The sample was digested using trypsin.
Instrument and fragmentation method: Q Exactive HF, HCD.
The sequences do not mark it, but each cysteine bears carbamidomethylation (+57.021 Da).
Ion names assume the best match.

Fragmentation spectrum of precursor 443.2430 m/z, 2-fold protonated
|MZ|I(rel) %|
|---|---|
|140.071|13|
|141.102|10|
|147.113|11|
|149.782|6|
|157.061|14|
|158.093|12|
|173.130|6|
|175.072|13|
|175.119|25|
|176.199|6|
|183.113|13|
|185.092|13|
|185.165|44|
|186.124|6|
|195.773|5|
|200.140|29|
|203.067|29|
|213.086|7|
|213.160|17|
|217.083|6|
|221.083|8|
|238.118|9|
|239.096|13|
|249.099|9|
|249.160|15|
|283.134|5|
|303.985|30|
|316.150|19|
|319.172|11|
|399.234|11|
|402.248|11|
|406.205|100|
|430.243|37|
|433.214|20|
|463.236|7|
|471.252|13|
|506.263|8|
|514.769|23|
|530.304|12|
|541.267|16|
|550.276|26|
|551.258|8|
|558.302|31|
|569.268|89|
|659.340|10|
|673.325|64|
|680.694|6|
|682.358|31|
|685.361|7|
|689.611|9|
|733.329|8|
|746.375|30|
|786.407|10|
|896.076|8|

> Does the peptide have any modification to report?
No modification to report.

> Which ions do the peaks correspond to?
158.093 [y1-NH3] | 175.119 [y1] | 185.165 [a2] | 213.160 [b2] | 430.243 [y4] | 541.267 [y5-NH3] | 558.302 [y5] | 673.325 [y6] | 786.407 [y7]

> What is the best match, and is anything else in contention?
VLDQPSAR [0.99]

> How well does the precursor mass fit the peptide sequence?
Error -0.2 ppm vs. calculated m/z 443.2431.

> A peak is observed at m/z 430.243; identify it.
m/z 430.243 is y4: the last 4 residues (PSAR), charge 1+.

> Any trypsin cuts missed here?
Missed sites: 0.